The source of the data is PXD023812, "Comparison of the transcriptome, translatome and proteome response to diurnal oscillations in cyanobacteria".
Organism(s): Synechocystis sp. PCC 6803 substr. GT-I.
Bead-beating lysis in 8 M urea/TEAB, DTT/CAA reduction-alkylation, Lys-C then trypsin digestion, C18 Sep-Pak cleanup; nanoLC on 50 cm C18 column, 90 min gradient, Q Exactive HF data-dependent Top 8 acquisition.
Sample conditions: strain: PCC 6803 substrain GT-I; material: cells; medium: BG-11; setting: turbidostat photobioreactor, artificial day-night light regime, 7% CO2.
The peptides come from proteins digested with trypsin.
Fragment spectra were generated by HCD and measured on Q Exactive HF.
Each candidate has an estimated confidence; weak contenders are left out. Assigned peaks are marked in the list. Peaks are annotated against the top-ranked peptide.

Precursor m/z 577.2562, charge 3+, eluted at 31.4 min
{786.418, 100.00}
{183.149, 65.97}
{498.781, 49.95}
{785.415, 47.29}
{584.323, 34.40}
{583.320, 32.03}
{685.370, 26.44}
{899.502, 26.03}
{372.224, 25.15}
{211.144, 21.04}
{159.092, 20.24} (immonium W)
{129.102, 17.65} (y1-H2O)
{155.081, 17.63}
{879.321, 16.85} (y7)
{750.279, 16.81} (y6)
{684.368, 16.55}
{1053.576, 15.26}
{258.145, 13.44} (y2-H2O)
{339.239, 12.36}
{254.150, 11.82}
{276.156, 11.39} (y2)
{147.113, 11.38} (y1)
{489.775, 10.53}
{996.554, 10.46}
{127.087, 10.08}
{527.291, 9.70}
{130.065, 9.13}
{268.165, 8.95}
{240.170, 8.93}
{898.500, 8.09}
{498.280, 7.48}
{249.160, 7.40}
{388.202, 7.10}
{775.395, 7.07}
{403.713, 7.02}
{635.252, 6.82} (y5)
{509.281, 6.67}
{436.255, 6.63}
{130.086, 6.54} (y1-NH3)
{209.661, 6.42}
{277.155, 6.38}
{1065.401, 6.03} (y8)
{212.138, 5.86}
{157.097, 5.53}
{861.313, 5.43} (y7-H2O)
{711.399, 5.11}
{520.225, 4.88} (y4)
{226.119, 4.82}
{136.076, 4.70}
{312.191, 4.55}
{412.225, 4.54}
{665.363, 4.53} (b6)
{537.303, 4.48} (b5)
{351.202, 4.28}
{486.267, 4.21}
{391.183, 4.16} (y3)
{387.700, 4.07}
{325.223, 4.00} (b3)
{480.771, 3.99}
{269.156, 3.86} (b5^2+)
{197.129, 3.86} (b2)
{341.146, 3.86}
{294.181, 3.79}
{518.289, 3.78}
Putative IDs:
1. (+26.02)-LGKPDQWEDDEDEK, strong
Mods: an acetaldehyde adduct on the N-terminus
From protein: Translation initiation factor IF-2 (infB, P72689)
Residues: 302-315
Protein's organism: Synechocystis sp.
Residues the ladder does not order: L1-G2, P4-D5